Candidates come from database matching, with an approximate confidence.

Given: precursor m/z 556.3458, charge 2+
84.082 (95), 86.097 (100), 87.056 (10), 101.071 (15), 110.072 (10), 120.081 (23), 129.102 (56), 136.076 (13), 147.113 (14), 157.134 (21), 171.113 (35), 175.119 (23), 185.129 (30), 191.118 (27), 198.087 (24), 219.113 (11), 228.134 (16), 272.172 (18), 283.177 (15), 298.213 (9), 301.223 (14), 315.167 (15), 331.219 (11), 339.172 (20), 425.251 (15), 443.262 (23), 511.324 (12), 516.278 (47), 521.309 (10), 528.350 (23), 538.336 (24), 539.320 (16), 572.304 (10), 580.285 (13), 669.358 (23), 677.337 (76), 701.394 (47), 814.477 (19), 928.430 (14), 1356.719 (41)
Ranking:
1) LALLGKPNTGK, near certain, 98%
Mods: none; Chemical formula: C50H90N14O14; Theoretical neutral mass: 1110.6761 Da; Precursor mass error: +0.9 ppm; Explained intensity: 45%; Cleavages seen: 5 of 10; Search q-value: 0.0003; Order taken from the database: L1-A2, G5-K6, P7-G10
Peak identities: 147.113: y1; 516.278: y5; 701.394: y7; 814.477: y8; 185.129: b2; 298.213: b3; 129.102: y1-H2O; 157.134: a2; 283.177: GKP internal; 84.082: imm K-NH3; 86.097: imm L/I; 87.056: imm N

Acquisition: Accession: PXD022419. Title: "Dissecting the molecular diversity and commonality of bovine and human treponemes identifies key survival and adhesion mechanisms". The digestion used trypsin. Data acquired on Q Exactive.